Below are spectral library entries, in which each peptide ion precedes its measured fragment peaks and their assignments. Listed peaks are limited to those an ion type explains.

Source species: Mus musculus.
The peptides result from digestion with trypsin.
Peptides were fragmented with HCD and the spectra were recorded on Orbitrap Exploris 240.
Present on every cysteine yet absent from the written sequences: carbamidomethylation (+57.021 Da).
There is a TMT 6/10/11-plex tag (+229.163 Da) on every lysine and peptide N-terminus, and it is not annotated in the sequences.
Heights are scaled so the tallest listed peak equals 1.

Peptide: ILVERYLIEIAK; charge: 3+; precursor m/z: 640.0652
(136.0735,0.373) <imm. Y>
(230.1662,1.000) <tag ion>
(315.2546,0.146) <a1>
(343.2484,0.486) <b1>
(376.2687,0.495) <y1>
(420.7719,0.188) <b5^2>
(447.3053,0.500) <y2>
(456.3313,0.272) <b2>
(502.3035,0.107) <b6^2>
(555.3982,0.298) <b3>
(560.3872,0.489) <y3>
(617.8772,0.125) <y8^2>
(679.9028,0.467) <b9^2>
(689.4244,0.501) <y4>
(736.4478,0.124) <b10^2>
(788.4721,0.245) <y11^2>
(802.5107,0.330) <y5>
(823.5109,0.411) <b5-NH3>
(986.5719,0.368) <b6-NH3>
(1078.6511,0.229) <y7>
(1099.6521,0.248) <b7-NH3>
Estimated probability: 0.99

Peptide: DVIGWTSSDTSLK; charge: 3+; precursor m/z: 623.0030
(157.0584,0.041) <int. SS-H2O>
(159.0893,0.423) <imm. W>
(161.0895,0.048) <int. TS-CO>
(171.0739,0.128) <int. TS-H2O>
(175.0686,0.035) <int. SS>
(189.0838,0.068) <int. TS>
(199.0686,0.035) <int. DT-H2O>
(203.0626,0.046) <int. SD>
(216.1101,0.044) <int. GW-CO>
(217.0784,0.034) <int. DT>
(230.1662,0.226) <tag ion>
(244.1039,0.069) <int. GW>
(345.1917,0.215) <b1>
(376.2697,0.654) <y1>
(416.2643,0.141) <a2>
(444.2585,0.369) <b2>
(489.3522,0.491) <y2>
(529.3468,0.090) <a3>
(539.3311,0.042) <b3-H2O>
(557.3409,0.436) <b3>
(576.3825,0.455) <y3>
(614.3611,1.000) <b4>
(677.4275,0.328) <y4>
(772.4392,0.331) <a5>
(774.4400,0.071) <y5-H2O>
(792.4537,0.131) <y5>
(800.4368,0.280) <b5>
(861.4741,0.046) <y6-H2O>
(879.4832,0.112) <y6>
(883.4728,0.074) <b6-H2O>
(901.4808,0.116) <b6>
(948.5032,0.031) <y7-H2O>
(966.5135,0.058) <y7>
(970.5041,0.047) <b7-H2O>
(988.5128,0.033) <b7>
(1190.5709,0.025) <b9>
Estimated probability: 0.99

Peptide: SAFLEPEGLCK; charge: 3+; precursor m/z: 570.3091
(120.0791,0.178) <imm. F>
(133.0411,0.096) <imm. C(cam)>
(199.1045,0.196) <int. EP-CO>
(209.0884,0.036) <int. EP-H2O>
(227.0992,0.172) <int. EP>
(230.1663,0.392) <tag ion>
(268.6527,0.077) <y2^2>
(284.1197,0.164) <int. PEG>
(317.1970,0.071) <b1>
(358.2601,0.074) <y1-H2O>
(360.2393,0.059) <a2>
(376.2699,0.463) <y1>
(388.2333,0.292) <b2>
(507.3052,0.199) <a3>
(535.2993,0.953) <b3>
(536.2983,1.000) <y2>
(620.3857,0.142) <a4>
(648.3817,0.549) <b4>
(706.3997,0.443) <y4>
(749.4255,0.152) <a5>
(777.4218,0.677) <b5>
(817.4286,0.109) <y5-H2O>
(835.4393,0.183) <y5>
(932.4918,0.122) <y6>
(1060.5359,0.060) <b8>
Estimated probability: 0.99

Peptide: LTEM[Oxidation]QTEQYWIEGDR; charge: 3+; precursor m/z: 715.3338
(136.0738,0.398) <imm. Y>
(158.0900,0.119) <y1-NH3>
(159.0894,0.404) <imm. W>
(175.1163,0.543) <y1>
(203.0995,0.055) <int. TE-CO>
(213.0838,0.164) <int. TE-H2O>
(230.1664,0.283) <tag ion>
(231.0941,0.085) <int. TE>
(240.0942,0.098) <int. EQ-H2O>
(258.1043,0.058) <int. EQ>
(277.0814,0.055) <int. EM[Oxidation]>
(315.2541,0.099) <a1>
(322.1500,0.080) <int. YW-CO>
(330.1362,0.062) <y3-NH3>
(343.2489,0.234) <b1>
(347.1622,0.413) <y3>
(350.1446,0.102) <int. YW>
(426.2850,0.069) <b2-H2O>
(444.2953,0.289) <b2>
(459.1753,0.070) <y4-NH3>
(476.2026,0.362) <y4>
(545.3413,0.143) <a3>
(555.3253,0.067) <b3-H2O>
(573.3358,1.000) <b3>
(589.2844,0.535) <y5>
(656.3713,0.308) <b4-CH4SO>
(720.3679,0.450) <b4>
(775.3600,0.625) <y6>
(784.4272,0.177) <b5-CH4SO>
(820.4288,0.067) <a5>
(848.4241,0.166) <b5>
(938.4203,0.381) <y7>
(949.4769,0.059) <b6>
(1014.5155,0.090) <b7-CH4SO>
(1049.4515,0.145) <y8-NH3>
(1066.4774,0.233) <y8>
(1078.5095,0.081) <b7>
(1142.5692,0.069) <b8-CH4SO>
(1195.5167,0.142) <y9>
(1206.5677,0.066) <b8>
Estimated probability: 0.99

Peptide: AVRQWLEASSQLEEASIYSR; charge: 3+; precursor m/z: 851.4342
(136.0737,0.348) <imm. Y>
(158.0897,0.188) <y1-NH3>
(159.0891,0.280) <imm. W>
(175.1161,0.284) <y1>
(230.1665,0.564) <tag ion>
(301.2029,0.165) <b1>
(342.7160,0.297) <b4^2>
(425.2070,0.257) <y3>
(492.2956,0.219) <b6^2>
(538.2939,0.206) <y4>
(556.8163,0.566) <b7^2>
(592.3337,0.437) <b8^2>
(625.3193,0.334) <y5>
(635.8491,0.281) <b9^2>
(667.3983,0.435) <b4-NH3>
(679.3643,0.264) <b10^2>
(696.3555,0.603) <y6>
(734.3863,0.359) <b11-H2O^2>
(743.3928,0.709) <b11^2>
(799.9333,0.483) <b12^2>
(825.3976,0.566) <y7>
(845.7560,0.231) <p-NH3^3>
(853.4756,0.493) <b5-NH3>
(864.4532,0.280) <b13^2>
(928.9730,0.390) <b14^2>
(954.4355,1.000) <y8>
(1067.5190,0.651) <y9>
(1282.6113,0.303) <y11>
(1369.6383,0.340) <y12>
(1440.6731,0.408) <y13>
(1569.7083,0.361) <y14>
Estimated probability: 0.99

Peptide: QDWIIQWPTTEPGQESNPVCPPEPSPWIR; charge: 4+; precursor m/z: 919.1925
(133.0410,0.129) <imm. C(cam)>
(159.0892,0.702) <imm. W>
(167.0789,0.054) <int. PS-H2O>
(169.1310,0.149) <int. PV-CO>
(171.1100,0.035) <int. PT-CO>
(175.1163,0.110) <y1>
(181.0942,0.040) <int. PT-H2O>
(185.0891,0.046) <int. PS>
(186.0844,0.046) <int. GQ>
(197.1253,0.064) <int. PV>
(199.1044,0.117) <int. PT>
(227.0991,0.076) <int. EP>
(230.1666,0.045) <tag ion>
(242.1461,0.065) <int. IQ>
(264.1299,0.074) <int. PSP-H2O>
(282.1402,0.090) <int. PSP>
(283.1352,0.173) <int. PGQ>
(284.1349,0.059) <int. WP>
(324.1502,0.086) <int. PPE>
(357.1533,0.076) <int. PVC>
(358.2226,0.060) <b1>
(411.1804,0.062) <int. PEPS>
(412.1759,0.161) <int. EPGQ>
(429.1906,0.101) <int. PTTE>
(473.2484,0.319) <b2>
(499.2061,0.062) <int. PGQES>
(508.2328,0.036) <int. PPEPS>
(539.7789,0.232) <y9^2>
(554.2997,0.058) <y4-NH3>
(571.3256,0.132) <y4>
(613.2473,0.213) <int. PGQESN>
(631.3294,0.063) <a3>
(659.3243,0.615) <b3>
(738.3803,0.040) <y6-NH3>
(744.4109,0.140) <a4>
(755.4062,0.654) <y6>
(772.4058,1.000) <b4>
(857.4954,0.038) <a5>
(885.4889,0.547) <b5>
(981.4974,0.321) <y8>
(985.5504,0.097) <a6>
(1013.5439,0.890) <b6>
(1061.5225,0.088) <y9-NH3>
(1078.5486,0.959) <y9>
(1171.6252,0.084) <a7>
(1199.6195,0.202) <b7>
(1238.5758,0.380) <y10>
(1434.6948,0.181) <y12>
(1435.6986,0.205) <y12 iso1>
Estimated probability: 0.99